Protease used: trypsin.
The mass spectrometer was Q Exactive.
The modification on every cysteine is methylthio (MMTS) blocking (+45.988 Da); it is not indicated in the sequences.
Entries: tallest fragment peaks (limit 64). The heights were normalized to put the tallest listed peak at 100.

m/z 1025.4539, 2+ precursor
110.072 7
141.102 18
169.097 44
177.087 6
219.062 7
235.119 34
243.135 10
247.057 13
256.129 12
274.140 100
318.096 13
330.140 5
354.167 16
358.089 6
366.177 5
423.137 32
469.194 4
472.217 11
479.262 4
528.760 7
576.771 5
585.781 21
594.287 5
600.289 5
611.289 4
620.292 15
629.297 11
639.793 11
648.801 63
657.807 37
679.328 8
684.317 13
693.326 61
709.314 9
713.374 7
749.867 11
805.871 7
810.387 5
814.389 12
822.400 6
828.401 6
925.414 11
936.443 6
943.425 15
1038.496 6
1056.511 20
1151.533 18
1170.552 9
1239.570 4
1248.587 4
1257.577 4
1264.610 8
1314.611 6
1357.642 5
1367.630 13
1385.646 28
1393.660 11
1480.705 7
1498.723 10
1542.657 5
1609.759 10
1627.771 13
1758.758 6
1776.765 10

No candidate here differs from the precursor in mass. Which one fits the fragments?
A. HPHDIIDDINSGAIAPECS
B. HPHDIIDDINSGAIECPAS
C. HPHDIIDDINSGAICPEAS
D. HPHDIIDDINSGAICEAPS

B, that is, HPHDIIDDINSGAIECPAS. b and y ions matched in the spectrum: 17 for A, 23 for B, 18 for C and 19 for D.

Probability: 0.99
Fragment ions: [(274.14, "y(3)"), (648.80, "b(12)-H2O++"), (693.33, "b(13)++"), (169.10, "internal-PA"), (657.81, "b(12)++"), (235.12, "b(2)"), (423.14, "y(4)"), (1385.65, "b(13)"), (585.78, "b(10)++"), (1056.51, "b(9)"), (141.10, "internal-PA-CO"), (354.17, "b(3)-H2O"), (620.29, "b(11)-H2O++"), (943.43, "b(8)"), (247.06, "internal-CP"), (318.10, "internal-CPA"), (1627.77, "b(15)"), (684.32, "b(13)-H2O++"), (1367.63, "b(13)-H2O"), (256.13, "y(3)-H2O"), (814.39, "b(15)++"), (629.30, "b(11)++"), (925.41, "b(8)-H2O"), (749.87, "b(14)++"), (1609.76, "b(15)-H2O"), (1498.72, "b(14)"), (243.14, "internal-IE"), (1776.77, "b(16)"), (1170.55, "b(10)"), (110.07, "imm. H"), (528.76, "b(9)++"), (713.37, "b(6)"), (805.87, "b(15)-NH3++"), (219.06, "internal-CP-CO"), (1480.71, "b(14)-H2O"), (1314.61, "b(12)"), (1038.50, "b(9)-H2O"), (828.40, "b(7)"), (177.09, "y(2)"), (1758.76, "b(16)-H2O"), (810.39, "b(7)-H2O"), (600.29, "b(5)"), (366.18, "internal-HDI"), (576.77, "b(10)-H2O++"), (330.14, "internal-NSGA"), (1357.64, "a(13)"), (479.26, "internal-HDII"), (1257.58, "b(11)"), (1239.57, "b(11)-H2O"), (469.19, "b(4)-H2O")]